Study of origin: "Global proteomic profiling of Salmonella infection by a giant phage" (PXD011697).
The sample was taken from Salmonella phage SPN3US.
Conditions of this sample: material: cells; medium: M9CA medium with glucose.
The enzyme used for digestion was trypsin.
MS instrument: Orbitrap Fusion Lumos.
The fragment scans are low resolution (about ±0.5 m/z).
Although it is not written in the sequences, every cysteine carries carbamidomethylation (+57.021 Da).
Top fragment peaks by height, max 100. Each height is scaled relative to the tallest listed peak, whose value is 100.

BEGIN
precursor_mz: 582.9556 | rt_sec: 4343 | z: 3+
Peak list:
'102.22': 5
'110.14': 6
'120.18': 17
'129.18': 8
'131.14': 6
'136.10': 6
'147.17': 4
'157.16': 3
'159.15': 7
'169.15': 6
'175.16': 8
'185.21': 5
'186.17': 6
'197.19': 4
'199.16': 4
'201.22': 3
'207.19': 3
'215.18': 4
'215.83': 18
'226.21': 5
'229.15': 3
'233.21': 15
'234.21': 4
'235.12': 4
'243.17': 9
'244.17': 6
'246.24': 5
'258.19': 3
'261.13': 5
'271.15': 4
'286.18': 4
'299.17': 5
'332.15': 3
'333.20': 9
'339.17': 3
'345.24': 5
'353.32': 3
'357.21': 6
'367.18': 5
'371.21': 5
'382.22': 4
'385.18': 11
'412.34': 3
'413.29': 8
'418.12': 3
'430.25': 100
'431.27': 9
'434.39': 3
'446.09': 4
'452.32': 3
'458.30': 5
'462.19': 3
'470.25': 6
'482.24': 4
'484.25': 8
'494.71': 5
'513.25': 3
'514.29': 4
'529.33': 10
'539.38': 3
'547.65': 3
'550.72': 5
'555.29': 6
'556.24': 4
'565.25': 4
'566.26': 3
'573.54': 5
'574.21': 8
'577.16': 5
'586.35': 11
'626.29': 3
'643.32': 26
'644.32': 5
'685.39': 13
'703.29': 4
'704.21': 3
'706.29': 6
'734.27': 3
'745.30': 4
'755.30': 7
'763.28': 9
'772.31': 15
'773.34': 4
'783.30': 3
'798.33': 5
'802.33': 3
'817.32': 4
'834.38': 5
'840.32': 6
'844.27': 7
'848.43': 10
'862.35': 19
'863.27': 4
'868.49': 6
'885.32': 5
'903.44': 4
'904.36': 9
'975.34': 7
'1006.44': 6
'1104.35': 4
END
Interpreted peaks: y1 +R at 175.16 | y2 +A at 246.24 | y3 +S at 333.20 | y4 +P at 430.25 | y4^2 at 215.83 | y5 +V at 529.33 | y6 +N at 643.32 | y7 +E at 772.31 | b4 at 299.17 | b7 +M(ox)ME at 706.29 | b8 +G at 763.28 | b9 +V at 862.35 | y2-NH3 at 229.15 | y4 iso1 at 431.27 | y6 iso1 at 644.32 | y7 iso1 at 773.34 | b9 iso1 at 863.27
Candidates:
#1 AGLGM(ox)MEGVLENVPSAR (moderate)
#2 AGLGMM(ox)EGVLENVPSAR (very weak)